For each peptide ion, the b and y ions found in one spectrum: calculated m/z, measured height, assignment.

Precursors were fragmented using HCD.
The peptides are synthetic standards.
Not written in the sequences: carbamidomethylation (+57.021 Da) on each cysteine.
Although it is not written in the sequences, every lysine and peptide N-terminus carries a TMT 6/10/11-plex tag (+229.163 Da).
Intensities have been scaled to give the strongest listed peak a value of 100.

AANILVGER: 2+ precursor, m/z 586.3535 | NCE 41
(871.500 17) y8,
(868.545 6) b7,
(811.524 10) b6,
(800.462 12) y7,
(712.456 53) b5,
(686.420 6) y6,
(599.371 100) b4,
(573.336 11) y5,
(486.287 94) b3,
(460.251 9) y4,
(372.244 19) b2,
(361.183 12) y3,
(304.162 2) y2,
(301.207 29) b1,
(175.119 81) y1

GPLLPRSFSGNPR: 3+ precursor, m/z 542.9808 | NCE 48
(764.369 22) y7,
(678.385 6) b11^2,
(677.337 11) y6,
(670.875 3) y12^2,
(622.349 2) y11^2,
(621.364 6) b10^2,
(610.413 40) b4,
(592.853 3) b9^2,
(565.807 3) y10^2,
(549.337 2) b8^2,
(530.268 19) y5,
(509.265 6) y9^2,
(497.328 100) b3,
(475.803 1) b7^2,
(443.236 16) y4,
(432.287 8) b6^2,
(386.215 3) y3,
(384.244 21) b2,
(287.192 82) b1,
(272.172 33) y2,
(222.122 2) y4^2,
(175.119 30) y1

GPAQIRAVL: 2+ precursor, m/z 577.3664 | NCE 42
(867.541 18) y8,
(770.488 4) y7,
(699.451 5) y6,
(696.424 20) b5,
(583.340 100) b4,
(571.393 6) y5,
(511.819 7) b8^2,
(462.285 11) b7^2,
(458.309 9) y4,
(455.282 45) b3,
(426.766 48) b6^2,
(287.192 28) b1,
(231.170 8) y2,
(132.102 4) y1

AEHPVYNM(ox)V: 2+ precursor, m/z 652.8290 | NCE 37
(1040.536 3) b7,
(926.493 4) b6,
(763.430 23) b5,
(738.349 3) y6,
(664.362 12) b4,
(594.289 4) b8^2,
(567.309 100) b3,
(542.228 2) y4,
(520.772 26) b7^2,
(463.750 18) b6^2,
(430.250 34) b2,
(382.219 42) b5^2,
(379.165 8) y3,
(332.684 13) b4^2,
(301.207 4) b1,
(265.122 16) y2

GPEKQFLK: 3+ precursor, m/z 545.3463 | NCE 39
(764.487 45) y4,
(674.424 100) y7^2,
(636.428 63) y3,
(629.882 56) b7^2,
(573.340 78) b6^2,
(561.376 58) y5^2,
(513.287 48) b3,
(499.805 63) b5^2,
(489.360 70) y2,
(435.776 34) b4^2,
(384.244 7) b2,
(376.276 98) y1,
(287.192 58) b1

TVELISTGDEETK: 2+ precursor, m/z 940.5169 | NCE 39
(1549.816 3) y12,
(1504.758 1) b12,
(1450.747 5) y11,
(1403.710 3) b11,
(1321.705 7) y10,
(1274.668 3) b10,
(1208.621 13) y9,
(1145.625 9) b9,
(1095.537 31) y8,
(1030.598 1) b8,
(1008.505 12) y7,
(973.577 3) b7,
(907.457 15) y6,
(872.529 12) b6,
(850.436 6) y5,
(785.497 34) b5,
(735.409 33) y4,
(672.413 72) b4,
(606.366 14) y3,
(559.329 100) b3,
(477.323 34) y2,
(430.286 31) b2,
(376.276 32) y1,
(331.218 50) b1

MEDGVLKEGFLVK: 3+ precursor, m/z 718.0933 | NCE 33
(921.561 20) y6,
(896.535 20) y12^2,
(889.002 20) b12^2,
(839.468 40) b11^2,
(792.518 40) y5,
(782.926 40) b10^2,
(774.500 100) y10^2,
(709.392 20) b9^2,
(696.455 40) y8^2,
(680.881 60) b8^2,
(616.360 40) b7^2,
(605.280 100) b3,
(588.428 20) y3,
(475.344 20) y2,
(376.276 60) y1

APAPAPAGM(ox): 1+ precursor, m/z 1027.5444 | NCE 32
(862.498 15) b8,
(805.477 21) b7,
(727.344 39) y8,
(637.387 100) b5,
(630.292 5) y7,
(566.350 7) b4,
(559.254 50) y6,
(469.297 89) b3,
(462.202 5) y5,
(398.260 14) b2,
(391.165 66) y4,
(301.207 56) b1,
(294.112 2) y3,
(223.075 5) y2